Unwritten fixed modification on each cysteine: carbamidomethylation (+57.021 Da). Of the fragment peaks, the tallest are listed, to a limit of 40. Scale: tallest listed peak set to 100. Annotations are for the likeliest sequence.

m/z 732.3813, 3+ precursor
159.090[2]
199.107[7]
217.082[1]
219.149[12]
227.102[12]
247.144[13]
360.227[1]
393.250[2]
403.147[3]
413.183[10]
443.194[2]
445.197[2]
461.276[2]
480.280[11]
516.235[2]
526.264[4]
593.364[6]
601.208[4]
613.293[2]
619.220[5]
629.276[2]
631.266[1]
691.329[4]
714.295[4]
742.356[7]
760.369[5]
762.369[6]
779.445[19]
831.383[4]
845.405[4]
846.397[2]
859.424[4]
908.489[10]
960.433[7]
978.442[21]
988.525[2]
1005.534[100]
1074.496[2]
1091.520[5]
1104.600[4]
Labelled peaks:
393.25,y3 +FVK
480.28,y4 +S
593.36,y5 +L
779.45,y6 +W
908.49,y7 +E
1005.53,y8 +P
1104.60,y9 +V
247.14,b2 +VF
360.23,b3 +I
461.28,b4 +T
691.33,b6 +DD
762.37,b7 +A
978.44,b9 +TD
1091.52,b10 +L
988.53,y8-NH3
859.42,y15-NH3^2
845.41,b8-H2O
960.43,b9-H2O
219.15,a2
199.11,int. PE-CO
217.08,int. TD
227.10,int. PE
403.15,int. TDDA
413.18,int. PEW
526.26,int. PEWL
760.37,int. PEWLSF
159.09,Imm-W
Suggested sequence: VFITDDATDLVPEWLSFVK (high)
PTMs: none
Formula: C104H155N21O31
Calculated mass: 2194.1198 Da
Precursor mass error: +1.0 ppm
Backbone bonds with an ion: 13 of 18
Protein's organism: Sordaria macrospora
Measured neutral mass: 2194.122 Da
Order taken from the database: V1-F2, T8-D9, F17-K19

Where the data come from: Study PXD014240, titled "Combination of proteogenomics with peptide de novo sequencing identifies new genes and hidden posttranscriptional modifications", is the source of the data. This one is from Sordaria macrospora. The sample: strain: R19027 (wild type); genotype: wild type; genome: PRJNA391581; material: mycelium; time: 7 days; medium: BMM liquid medium; method: trypsin digestion, pH 8. Cleaved with trypsin.